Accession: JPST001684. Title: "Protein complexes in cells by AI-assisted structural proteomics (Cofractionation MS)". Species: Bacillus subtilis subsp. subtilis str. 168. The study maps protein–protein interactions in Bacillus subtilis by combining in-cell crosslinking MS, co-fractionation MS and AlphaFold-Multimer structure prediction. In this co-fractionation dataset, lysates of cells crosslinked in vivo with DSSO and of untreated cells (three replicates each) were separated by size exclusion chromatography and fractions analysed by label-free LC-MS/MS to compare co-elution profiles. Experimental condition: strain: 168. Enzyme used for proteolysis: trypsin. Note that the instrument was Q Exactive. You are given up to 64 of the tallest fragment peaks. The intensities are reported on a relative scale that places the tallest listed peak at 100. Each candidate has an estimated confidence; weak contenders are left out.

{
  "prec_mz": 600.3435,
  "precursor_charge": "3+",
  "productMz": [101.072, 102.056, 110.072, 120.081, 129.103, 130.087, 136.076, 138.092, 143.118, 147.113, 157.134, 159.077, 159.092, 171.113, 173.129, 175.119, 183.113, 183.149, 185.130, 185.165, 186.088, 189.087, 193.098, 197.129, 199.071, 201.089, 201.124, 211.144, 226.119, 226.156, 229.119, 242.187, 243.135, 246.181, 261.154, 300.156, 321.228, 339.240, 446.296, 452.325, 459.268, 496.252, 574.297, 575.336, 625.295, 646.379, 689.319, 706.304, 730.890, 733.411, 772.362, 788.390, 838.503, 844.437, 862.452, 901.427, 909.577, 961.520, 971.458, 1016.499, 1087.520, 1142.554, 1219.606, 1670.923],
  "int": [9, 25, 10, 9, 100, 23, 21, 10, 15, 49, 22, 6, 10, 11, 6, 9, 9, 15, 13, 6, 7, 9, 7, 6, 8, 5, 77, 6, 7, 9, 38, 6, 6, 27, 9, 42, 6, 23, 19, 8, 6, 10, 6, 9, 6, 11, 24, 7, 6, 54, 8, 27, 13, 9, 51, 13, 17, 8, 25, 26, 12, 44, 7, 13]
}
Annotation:
147.113  y1 +K
246.181  y2 +V
446.296  y4 +SI
575.336  y5 +E
646.379  y6 +A
733.411  y7 +S
862.452  y8 +E
961.520  y9 +V
1219.606  y11 +EE
730.890  y13(2+) +KL
1670.923  y15 +PL
226.156  b2 +KP
339.240  b3 +L
838.503  b7
129.103  y1-18
130.087  y1-17
844.437  y8-18
321.228  b3-18
452.325  int(PLKL)
102.056  E immonium
Peptide matches: {"KPLKLEEVESAESIVK": "firm, 98%"}
Chemical formula: C80H139N19O27
Bonds covered: 12 of 15
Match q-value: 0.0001
From protein: Glutamate synthase [NADPH] large chain (gltA, P39812)
Residues: 847-862
Protein's organism: Bacillus subtilis
Measured neutral mass: 1798.009 Da